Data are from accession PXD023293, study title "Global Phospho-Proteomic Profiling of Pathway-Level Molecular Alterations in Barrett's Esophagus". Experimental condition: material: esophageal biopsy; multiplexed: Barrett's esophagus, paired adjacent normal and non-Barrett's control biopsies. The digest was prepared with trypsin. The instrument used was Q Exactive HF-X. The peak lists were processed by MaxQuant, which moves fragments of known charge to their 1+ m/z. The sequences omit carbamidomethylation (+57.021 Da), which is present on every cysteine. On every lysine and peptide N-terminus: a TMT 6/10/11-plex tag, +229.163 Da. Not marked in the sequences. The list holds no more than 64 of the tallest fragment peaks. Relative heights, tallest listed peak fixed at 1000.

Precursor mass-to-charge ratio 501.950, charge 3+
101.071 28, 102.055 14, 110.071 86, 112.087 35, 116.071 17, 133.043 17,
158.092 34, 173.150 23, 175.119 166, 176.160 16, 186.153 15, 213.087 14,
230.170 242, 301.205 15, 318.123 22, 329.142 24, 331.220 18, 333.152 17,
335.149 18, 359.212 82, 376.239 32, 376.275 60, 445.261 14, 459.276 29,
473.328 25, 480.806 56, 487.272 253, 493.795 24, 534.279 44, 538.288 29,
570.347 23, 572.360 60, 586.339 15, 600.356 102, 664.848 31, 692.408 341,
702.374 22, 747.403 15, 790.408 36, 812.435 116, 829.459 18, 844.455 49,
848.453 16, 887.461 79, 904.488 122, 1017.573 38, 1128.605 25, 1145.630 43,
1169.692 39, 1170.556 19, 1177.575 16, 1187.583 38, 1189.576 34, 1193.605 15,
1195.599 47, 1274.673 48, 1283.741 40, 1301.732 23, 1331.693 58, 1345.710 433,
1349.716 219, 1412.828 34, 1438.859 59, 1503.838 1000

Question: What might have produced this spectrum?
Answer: EQLPDKCR 99%

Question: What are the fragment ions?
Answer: 175.119 is y1, 335.149 is y2, 692.408 is y3, 904.488 is y5, 1017.573 is y6, 1145.630 is y7, 359.212 is b1, 487.272 is b2, 600.356 is b3, 812.435 is b5, 1169.692 is b6, 158.092 is y1-NH3, 318.123 is y2-NH3, 790.408 is y4-NH3, 887.461 is y5-NH3, 1128.605 is y7-NH3, 331.220 is a1, 459.276 is a2, 572.360 is a3, 1503.838 is prec, 570.347 is int(PDK), 101.071 is imm Q, 102.055 is imm E, 112.087 is imm R-NH3, 133.043 is imm C(cam), 230.170 is tag ion

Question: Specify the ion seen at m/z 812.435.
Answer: That peak, m/z 812.435, is b5: the first 5 residues (EQLPD), charge 1+.

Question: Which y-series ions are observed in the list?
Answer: y1, y2, y3, y5, y6 and y7.

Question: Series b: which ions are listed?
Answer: b1, b2, b3, b5 and b6.